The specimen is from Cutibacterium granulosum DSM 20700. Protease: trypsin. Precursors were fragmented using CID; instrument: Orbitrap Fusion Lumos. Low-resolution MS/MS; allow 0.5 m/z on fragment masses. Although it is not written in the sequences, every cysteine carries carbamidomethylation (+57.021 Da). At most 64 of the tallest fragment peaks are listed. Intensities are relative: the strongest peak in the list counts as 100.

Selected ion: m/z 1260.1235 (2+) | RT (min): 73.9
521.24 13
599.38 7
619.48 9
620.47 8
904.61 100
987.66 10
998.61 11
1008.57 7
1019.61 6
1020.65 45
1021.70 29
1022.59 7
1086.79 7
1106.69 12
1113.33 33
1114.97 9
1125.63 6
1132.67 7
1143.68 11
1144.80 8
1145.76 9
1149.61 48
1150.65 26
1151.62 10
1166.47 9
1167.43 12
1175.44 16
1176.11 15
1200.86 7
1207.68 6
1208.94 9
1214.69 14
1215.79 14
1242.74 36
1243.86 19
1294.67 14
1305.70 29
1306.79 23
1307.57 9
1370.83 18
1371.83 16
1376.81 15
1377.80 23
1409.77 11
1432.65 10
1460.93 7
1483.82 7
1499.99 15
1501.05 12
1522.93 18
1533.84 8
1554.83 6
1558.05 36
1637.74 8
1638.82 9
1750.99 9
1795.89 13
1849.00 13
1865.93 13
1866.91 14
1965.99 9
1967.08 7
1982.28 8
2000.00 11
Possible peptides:
* VLDGAVAVFDGVAGVEPQSM(+15.99)TVWR (60%)
Measured neutral mass: 2518.232 Da
Explained peaks:
987.66 → b10+
1020.65 → y8+
1021.70 → y8+ isotope
1125.63 → b12-H2O+
1132.67 → y9-NH3+
1143.68 → b12+
1144.80 → b12+ isotope
1149.61 → y9+
1150.65 → y9+ isotope
1214.69 → b13+
1305.70 → y11+
1306.79 → y11+ isotope
1370.83 → b15+
1371.83 → b15+ isotope
1376.81 → y12+
1499.99 → b16+
1501.05 → b16+ isotope